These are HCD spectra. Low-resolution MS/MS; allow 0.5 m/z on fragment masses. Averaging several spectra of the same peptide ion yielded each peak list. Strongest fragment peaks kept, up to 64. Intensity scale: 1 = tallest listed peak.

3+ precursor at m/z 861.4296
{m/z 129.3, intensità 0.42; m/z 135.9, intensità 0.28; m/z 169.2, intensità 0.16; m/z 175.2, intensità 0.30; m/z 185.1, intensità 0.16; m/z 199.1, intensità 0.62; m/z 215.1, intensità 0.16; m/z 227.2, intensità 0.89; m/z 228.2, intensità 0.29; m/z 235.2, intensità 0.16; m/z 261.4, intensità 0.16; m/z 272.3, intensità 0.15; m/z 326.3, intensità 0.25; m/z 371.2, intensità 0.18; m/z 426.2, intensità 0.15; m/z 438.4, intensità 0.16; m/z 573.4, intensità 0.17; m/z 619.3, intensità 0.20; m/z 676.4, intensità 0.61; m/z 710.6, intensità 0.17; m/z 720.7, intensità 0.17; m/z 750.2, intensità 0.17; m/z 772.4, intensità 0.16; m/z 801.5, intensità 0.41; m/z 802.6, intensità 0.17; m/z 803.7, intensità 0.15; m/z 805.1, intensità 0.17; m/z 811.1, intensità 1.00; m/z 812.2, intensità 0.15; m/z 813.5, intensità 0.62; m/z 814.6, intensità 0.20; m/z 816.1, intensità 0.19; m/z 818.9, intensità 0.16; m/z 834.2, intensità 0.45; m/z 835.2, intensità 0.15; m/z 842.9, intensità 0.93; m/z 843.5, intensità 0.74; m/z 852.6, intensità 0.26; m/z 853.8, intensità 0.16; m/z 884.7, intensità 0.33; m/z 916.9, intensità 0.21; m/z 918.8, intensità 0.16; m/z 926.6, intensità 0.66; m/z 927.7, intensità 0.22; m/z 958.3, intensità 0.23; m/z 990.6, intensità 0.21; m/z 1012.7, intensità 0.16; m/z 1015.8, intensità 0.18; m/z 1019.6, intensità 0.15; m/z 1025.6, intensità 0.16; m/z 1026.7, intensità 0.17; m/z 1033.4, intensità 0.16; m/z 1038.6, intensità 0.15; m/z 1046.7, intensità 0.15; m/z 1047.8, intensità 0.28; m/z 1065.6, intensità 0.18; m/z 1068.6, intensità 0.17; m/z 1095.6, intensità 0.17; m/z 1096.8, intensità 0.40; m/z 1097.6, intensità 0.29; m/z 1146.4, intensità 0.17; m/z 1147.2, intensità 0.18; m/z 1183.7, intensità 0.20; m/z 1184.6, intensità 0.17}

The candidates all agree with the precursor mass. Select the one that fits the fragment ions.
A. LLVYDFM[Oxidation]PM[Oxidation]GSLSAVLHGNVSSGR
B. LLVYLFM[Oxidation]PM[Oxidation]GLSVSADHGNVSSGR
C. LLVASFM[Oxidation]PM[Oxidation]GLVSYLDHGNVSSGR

Select A (LLVYDFM[Oxidation]PM[Oxidation]GSLSAVLHGNVSSGR). Matched b and y fragment ions: 14 for A, 9 for B and 6 for C.

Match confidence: very strong
Matched peaks: y_1 = 175.2, a_2 = 199.1, b_2 = 227.2, b_3 = 326.3, y_6 = 619.3, y_7 = 676.4, y_8 = 813.5, y_8 iso1 = 814.6, y_17(2+) = 842.9, y_9 = 926.6, y_9 iso1 = 927.7, y_10 = 1025.6, y_20(2+) = 1047.8, y_11 = 1096.8, y_11 iso1 = 1097.6, y_12 = 1183.7, y_12 iso1 = 1184.6